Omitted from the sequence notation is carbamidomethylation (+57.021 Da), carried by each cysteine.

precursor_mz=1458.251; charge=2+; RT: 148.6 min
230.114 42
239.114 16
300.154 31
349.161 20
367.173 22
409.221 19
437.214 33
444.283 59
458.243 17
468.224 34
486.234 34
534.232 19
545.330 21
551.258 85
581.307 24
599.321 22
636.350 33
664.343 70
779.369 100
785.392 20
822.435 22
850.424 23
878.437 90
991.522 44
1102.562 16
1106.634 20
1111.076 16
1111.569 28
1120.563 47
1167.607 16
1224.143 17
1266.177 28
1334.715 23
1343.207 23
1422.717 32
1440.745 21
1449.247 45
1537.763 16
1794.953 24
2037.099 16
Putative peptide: LGEHNIN(+0.98)VLEGNEQFIDAANIIKHPK as its M+1 isotope
Estimated probability: 80%
Could also be: other 20%
Observed mass: 2914.487 Da (M+1 peak)
Marked peaks: 1106.634 is y10, 1794.953 is y16, 300.154 is b3, 437.214 is b4, 551.258 is b5, 664.343 is b6, 779.369 is b7, 878.437 is b8, 991.522 is b9, 1120.563 is b10, 534.232 is b5-NH3, 1102.562 is b10-H2O, 409.221 is a4, 636.350 is a6, 1449.247 is prec-NH3++

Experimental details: Peptides were produced with trypsin as the protease. How were the spectra acquired? On Q Exactive HF, using HCD.